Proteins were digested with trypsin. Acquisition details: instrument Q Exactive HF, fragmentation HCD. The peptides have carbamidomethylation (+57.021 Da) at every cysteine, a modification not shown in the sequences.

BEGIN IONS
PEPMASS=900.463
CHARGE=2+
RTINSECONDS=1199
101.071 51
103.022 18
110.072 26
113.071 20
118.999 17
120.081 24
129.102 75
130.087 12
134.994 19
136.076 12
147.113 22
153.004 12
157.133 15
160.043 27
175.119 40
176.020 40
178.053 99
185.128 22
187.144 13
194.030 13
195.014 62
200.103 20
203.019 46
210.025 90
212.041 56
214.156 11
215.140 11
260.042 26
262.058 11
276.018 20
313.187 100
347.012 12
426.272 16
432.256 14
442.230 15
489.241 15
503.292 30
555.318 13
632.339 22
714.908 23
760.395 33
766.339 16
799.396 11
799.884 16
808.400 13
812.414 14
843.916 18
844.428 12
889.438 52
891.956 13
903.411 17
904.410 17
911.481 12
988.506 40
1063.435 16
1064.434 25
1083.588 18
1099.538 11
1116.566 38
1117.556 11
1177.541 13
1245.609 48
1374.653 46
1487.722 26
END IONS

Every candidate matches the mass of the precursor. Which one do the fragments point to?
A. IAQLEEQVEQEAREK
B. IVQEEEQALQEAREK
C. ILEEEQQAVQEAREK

A, sequence IAQLEEQVEQEAREK. b and y ions matched: 19 for A, 6 for B and 6 for C.

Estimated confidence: 99%
Annotated peaks: 101.07 imm(Q), 129.10 y1-H2O, 130.09 y1-NH3, 147.11 y1, 157.13 a2, 185.13 b2, 313.19 b3, 426.27 b4, 432.26 y3, 442.23 internal-AQLE, 503.29 y4, 555.32 b5, 632.34 y5, 760.40 y6, 799.40 y13-H2O^2+, 799.88 y13-NH3^2+, 808.40 y13^2+, 812.41 b7, 843.92 y14^2+, 889.44 y7, 891.96 precursor-NH3^2+, 911.48 b8, 988.51 y8, 1099.54 y9-NH3, 1116.57 y9, 1245.61 y10, 1374.65 y11, 1487.72 y12